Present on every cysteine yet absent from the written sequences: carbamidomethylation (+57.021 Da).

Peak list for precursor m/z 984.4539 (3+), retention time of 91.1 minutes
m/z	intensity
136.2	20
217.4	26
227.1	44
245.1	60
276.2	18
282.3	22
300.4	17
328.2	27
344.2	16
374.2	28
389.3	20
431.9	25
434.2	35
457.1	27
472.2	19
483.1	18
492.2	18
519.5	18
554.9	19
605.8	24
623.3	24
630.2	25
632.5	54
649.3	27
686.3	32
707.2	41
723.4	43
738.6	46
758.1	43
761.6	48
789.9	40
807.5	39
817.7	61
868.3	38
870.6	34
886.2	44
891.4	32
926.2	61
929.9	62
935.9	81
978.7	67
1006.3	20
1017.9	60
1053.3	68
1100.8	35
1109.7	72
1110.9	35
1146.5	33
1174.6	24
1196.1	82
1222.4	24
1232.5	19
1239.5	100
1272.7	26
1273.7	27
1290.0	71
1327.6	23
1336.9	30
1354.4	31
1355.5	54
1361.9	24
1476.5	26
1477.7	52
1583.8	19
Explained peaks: immonium Y at 136.2, b2-H2O at 227.1, b2 at 245.1, y2 at 276.2, b3 at 374.2, b4-H2O at 457.1, b11++ at 605.8, b13++ at 738.6, y13++ at 807.5, y7 at 868.3, y15++ at 935.9, y16++ at 1017.9, y17++ at 1053.3, y18++ at 1109.7, y21++ at 1239.5, y10 at 1272.7, y22++ at 1290.0, y23++ at 1354.4, y12 at 1476.5
Likeliest peptide: FPETSTAIAYEQHGFFEQAQETYEK (almost certain)
Mods: none
Monoisotopic mass: 2950.3297 Da
Backbone bonds with an ion: 13 of 24
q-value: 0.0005
From protein: Transformation/transcription domain-associated protein (trrap, A0A0R4ITC5)
Residues: 2750-2774
Precursor neutral mass: 2950.340 Da

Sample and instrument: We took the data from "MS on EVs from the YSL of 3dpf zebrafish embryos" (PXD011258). Source species: Danio rerio. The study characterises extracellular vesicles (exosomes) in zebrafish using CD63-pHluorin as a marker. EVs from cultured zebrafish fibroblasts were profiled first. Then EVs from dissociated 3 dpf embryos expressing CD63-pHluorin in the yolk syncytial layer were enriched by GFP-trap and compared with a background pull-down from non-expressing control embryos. Experimental condition: material: extracellular vesicles. Proteolysis was carried out with trypsin. Spectra were acquired by HCD fragmentation; the instrument was LTQ Orbitrap. MS2 resolution: low (0.5 m/z tolerance).